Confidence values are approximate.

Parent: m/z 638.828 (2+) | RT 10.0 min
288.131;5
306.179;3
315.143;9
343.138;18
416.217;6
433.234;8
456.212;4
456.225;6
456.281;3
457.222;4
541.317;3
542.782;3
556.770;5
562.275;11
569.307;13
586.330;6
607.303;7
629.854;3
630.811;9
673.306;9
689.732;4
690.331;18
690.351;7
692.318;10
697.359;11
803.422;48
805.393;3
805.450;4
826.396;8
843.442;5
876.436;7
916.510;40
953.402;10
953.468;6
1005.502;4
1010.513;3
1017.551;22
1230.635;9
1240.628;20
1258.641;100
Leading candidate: C[+57.0215]LSLLNSKDGGI
Confidence: moderate, 70%
Labelled peaks:
690.35 → y7
803.42 → y8 +L
916.51 → b8
673.31 → y7-NH3
343.14 → b3-H2O
456.23 → b4-H2O
569.31 → b5-H2O

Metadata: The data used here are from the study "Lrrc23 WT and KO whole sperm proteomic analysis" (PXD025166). The sample was prepared from Mus musculus. Conditions of this sample: material: sperm; genotype: Lrrc23 knockout; extract: urea lysate, trypsin digest. Cleavage enzyme: trypsin. Acquisition was done on timsTOF Pro.